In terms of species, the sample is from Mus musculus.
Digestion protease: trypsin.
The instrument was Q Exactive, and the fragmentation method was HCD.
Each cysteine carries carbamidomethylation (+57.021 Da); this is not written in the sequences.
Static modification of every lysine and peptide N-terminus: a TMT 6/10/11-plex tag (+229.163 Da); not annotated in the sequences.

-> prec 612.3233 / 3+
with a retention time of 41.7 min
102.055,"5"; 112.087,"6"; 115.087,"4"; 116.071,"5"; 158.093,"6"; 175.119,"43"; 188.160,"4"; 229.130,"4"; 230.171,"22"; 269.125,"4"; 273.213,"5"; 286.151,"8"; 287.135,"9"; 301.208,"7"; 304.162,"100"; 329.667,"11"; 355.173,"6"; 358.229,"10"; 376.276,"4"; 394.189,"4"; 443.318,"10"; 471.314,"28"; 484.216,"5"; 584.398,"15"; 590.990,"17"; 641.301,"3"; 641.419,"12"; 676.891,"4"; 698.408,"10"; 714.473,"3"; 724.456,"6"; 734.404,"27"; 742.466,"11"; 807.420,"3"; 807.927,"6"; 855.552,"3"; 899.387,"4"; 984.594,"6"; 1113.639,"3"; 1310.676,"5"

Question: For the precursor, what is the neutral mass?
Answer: The expression (m/z − 1.00728) × 3 evaluates to 1833.948 Da.

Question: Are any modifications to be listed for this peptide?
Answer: Yes (oxidation on M10).

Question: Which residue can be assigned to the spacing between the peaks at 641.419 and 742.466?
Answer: The residue matching the gap of 101.047 is threonine (T), residue mass 101.048.

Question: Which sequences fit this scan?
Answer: AGLLGTLEEM[+15.9949]RDER - 99%

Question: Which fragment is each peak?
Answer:
imm E	102.055
imm R-NH3	112.087
y(1)-NH3	158.093
y(1)	175.119
intact tag	230.171
a(1)	273.213
y(2)-H2O	286.151
y(2)-NH3	287.135
b(1)	301.208
y(2)	304.162
b(2)	358.229
a(3)	443.318
b(3)	471.314
b(4)	584.398
p-CH4SO 3+	590.990
b(5)	641.419
a(6)	714.473
b(6)-H2O	724.456
b(6)	742.466
b(7)	855.552
b(8)	984.594
b(9)	1113.639

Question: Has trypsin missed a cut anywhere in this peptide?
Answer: 1 (after R11).

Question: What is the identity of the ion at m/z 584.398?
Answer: The ion b(4) accounts for m/z 584.398: the first 4 residues (AGLL), charge 1+.